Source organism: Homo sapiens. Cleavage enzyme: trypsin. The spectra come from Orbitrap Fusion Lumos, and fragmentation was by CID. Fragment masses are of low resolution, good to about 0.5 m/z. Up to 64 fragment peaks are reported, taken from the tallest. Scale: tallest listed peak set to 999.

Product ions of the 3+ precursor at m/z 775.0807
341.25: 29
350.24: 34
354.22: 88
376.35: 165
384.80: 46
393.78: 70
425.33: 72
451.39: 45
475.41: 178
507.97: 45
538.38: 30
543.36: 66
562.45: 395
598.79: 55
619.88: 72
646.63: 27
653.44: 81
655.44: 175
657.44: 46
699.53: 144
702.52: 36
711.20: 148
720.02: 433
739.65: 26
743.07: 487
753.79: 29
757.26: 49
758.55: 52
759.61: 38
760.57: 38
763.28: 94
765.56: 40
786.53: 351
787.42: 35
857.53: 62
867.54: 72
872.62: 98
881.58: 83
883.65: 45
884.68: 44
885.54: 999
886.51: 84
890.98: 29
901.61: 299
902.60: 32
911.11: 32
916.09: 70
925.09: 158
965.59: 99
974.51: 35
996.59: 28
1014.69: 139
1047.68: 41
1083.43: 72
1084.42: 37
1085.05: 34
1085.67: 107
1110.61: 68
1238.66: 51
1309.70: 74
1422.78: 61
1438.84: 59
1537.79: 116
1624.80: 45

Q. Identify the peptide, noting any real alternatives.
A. {"(tmt)-PSENEVPQQAIDSHSVK(tmt)": "confident"}

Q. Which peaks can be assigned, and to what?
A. 376.35 (y1), 475.41 (y2), 562.45 (y3), 699.53 (y4), 350.24 (y4²⁺), 786.53 (y5), 901.61 (y6), 451.39 (y6²⁺), 1014.69 (y7), 1085.67 (y8), 1438.84 (y11), 720.02 (y11²⁺), 890.98 (y14²⁺), 657.44 (b4), 885.54 (b6), 1110.61 (b8), 1238.66 (b9), 619.88 (b9²⁺), 1309.70 (b10), 655.44 (b10²⁺), 1422.78 (b11), 1537.79 (b12), 1624.80 (b13), 881.58 (b14²⁺), 925.09 (b15²⁺), 974.51 (b16²⁺), 883.65 (y6-H2O), 996.59 (y7-H2O), 711.20 (y11-H2O²⁺), 867.54 (b6-H2O), 872.62 (b14-H2O²⁺), 916.09 (b15-H2O²⁺), 857.53 (a6), 965.59 (b7-NH3 or b16-H2O²⁺), 787.42 (y5 isotope), 886.51 (b6 isotope), 902.60 (y6 isotope)

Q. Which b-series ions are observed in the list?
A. b4, b6, b8, b9, b10, b11, b12, b13, b14, b15 and b16.

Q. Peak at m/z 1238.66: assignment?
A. The signal at m/z 1238.66 corresponds to b9, namely the first 9 residues (PSENEVPQQ), charge 1+.